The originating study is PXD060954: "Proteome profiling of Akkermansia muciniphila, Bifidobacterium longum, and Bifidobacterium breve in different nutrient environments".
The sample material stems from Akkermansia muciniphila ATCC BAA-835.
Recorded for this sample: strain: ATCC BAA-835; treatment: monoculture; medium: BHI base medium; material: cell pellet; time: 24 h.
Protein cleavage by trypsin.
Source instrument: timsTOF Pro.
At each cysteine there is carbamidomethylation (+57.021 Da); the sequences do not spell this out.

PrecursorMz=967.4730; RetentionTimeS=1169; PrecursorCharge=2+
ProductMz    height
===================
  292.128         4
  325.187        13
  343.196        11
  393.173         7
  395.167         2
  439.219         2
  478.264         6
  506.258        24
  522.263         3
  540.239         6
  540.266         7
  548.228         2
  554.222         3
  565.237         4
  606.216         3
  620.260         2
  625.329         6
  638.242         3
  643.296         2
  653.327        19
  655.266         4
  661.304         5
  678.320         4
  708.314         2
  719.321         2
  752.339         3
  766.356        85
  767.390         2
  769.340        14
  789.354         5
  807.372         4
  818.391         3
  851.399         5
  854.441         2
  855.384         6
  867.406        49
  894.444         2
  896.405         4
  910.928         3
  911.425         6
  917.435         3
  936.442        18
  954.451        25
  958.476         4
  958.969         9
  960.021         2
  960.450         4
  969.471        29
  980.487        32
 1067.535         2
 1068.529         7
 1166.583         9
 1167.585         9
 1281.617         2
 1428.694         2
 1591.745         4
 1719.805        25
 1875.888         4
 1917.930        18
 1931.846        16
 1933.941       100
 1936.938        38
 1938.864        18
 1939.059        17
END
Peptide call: ITQYFDSVITPETYEK, probability 0.99
PTMs: none | Calculated monoisotopic mass: 1932.9357 Da | Mass error: -2.2 ppm | From protein: Multifunctional fusion protein (lpxC, B2UNL5) | Residues: 168-183 | Taxon: Akkermansia muciniphila | Order not shown by the fragments: P11-E12, Y14-K16
Peak assignments: 439.22 is y(3), 540.27 is y(4), 766.36 is y(6), 867.41 is y(7), 980.49 is y(8), 1166.58 is y(10), 1281.62 is y(11), 1428.69 is y(12), 1591.75 is y(13), 1719.81 is y(14), 910.93 is y(15) 2+, 343.20 is b(3), 506.26 is b(4), 653.33 is b(5), 855.38 is b(7), 954.45 is b(8), 1067.54 is b(9), 851.40 is y(14)-H2O 2+, 325.19 is b(3)-H2O, 936.44 is b(8)-H2O, 478.26 is a(4), 625.33 is a(5), 1933.94 is p, 292.13 is int(QY), 393.17 is int(TQY), 540.24 is int(TQYF), 554.22 is int(QYFD), 1167.59 is y(10) isotope